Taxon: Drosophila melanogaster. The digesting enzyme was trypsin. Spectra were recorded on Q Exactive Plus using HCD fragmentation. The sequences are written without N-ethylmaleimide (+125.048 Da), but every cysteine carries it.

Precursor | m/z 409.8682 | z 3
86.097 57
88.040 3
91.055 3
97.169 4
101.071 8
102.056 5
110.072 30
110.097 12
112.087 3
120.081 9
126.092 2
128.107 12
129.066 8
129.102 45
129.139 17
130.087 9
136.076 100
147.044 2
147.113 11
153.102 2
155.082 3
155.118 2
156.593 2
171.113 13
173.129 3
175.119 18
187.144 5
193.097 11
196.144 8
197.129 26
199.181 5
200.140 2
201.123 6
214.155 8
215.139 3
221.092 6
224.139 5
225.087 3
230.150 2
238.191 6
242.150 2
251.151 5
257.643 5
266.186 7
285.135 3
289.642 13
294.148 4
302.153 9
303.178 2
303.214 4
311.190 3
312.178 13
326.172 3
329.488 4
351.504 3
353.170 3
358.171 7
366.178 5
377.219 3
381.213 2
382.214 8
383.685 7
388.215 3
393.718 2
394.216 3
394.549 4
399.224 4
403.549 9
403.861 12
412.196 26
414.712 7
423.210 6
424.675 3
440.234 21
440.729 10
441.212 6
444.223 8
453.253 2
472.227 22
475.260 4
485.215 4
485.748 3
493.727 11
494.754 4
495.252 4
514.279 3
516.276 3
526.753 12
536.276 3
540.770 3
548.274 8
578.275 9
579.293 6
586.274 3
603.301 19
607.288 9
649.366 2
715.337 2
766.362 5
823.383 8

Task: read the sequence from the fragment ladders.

Precursor (3+) at m/z 409.8682: neutral mass 1226.583 Da.

The y series goes from the C-terminus, and its starting value is water plus a proton (19.018):
y1 175.119: +156.101 = R
y2 312.178: +137.059 = H
y3 440.234: +128.056 = Q
y4 603.301: +163.067 = Y
y5 766.362: +163.061 = Y
y6 823.383: +57.021 = G
MH+ minus the last y ion: 404.21 = a gap that this step does not resolve

From these steps alone: (404.21 Da)GYYQHR.

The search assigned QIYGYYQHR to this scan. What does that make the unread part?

404.21 = QIY (calculated 404.206)
The peptide's calculated mass is 1226.583 Da.

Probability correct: 99%
What each peak is:
86.097: Imm-L/I
101.071: a1
110.072: Imm-H
112.087: Imm-R-NH3
136.076: Imm-Y
156.593: y2++
175.119: y1
193.097: YG-CO internal
214.155: a2
221.092: YG internal
224.139: b2-H2O
242.150: b2
302.153: y4++
312.178: y2
329.488: y7+++
377.219: a3
383.685: y5++
403.861: parent-H2O+++
412.196: y6++
423.210: y3-NH3
440.234: y3
444.223: b4-H2O
485.215: y7-NH3++
493.727: y7++
586.274: y4-NH3
603.301: y4
607.288: b5-H2O
766.362: y5
823.383: y6